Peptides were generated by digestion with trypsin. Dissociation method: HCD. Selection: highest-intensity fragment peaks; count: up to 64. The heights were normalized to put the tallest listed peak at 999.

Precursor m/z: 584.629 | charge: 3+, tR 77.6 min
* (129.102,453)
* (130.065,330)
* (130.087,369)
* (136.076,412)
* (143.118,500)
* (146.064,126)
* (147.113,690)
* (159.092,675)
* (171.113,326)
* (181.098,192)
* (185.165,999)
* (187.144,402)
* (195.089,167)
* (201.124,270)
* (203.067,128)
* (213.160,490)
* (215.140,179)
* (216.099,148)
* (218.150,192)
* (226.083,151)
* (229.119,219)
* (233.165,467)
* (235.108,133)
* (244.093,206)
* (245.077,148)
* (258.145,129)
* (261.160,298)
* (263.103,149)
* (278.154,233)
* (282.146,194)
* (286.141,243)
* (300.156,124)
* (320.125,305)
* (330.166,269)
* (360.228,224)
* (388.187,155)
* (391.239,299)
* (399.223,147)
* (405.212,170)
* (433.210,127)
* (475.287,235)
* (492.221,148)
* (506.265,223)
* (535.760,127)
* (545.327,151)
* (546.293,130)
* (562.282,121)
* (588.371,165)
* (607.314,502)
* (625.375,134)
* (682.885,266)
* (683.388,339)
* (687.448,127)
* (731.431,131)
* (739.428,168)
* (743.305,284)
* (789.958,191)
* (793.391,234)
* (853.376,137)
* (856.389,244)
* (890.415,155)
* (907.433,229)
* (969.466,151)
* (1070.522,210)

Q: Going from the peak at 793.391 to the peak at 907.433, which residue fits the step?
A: The difference is 114.042, which corresponds to asparagine (N), residue mass 114.043.

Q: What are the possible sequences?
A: LVFLNEENWTDLMK [confident, 99%]

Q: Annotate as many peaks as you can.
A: a2+ (185.165); y1+ (147.113); immonium W (159.092); y5+ (607.314); b2+ (213.160); y1-H2O+ (129.102); y1-NH3+ (130.087); y3+ (391.239); internal-TDL (330.166); y6+ (793.391); y2+ (278.154); y7+ (907.433); b3+ (360.228); y4+ (506.265); y7-NH3+ (890.415)

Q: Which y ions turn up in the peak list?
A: y1, y2, y3, y4, y5, y6 and y7.

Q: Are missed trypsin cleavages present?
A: Zero.

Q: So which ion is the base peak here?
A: The signal at m/z 185.165 corresponds to a2+, namely the first 2 residues (LV), charge 1+, minus CO.

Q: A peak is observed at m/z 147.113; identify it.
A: The peak at m/z 147.113 is y1+: the last residue (K), charge 1+.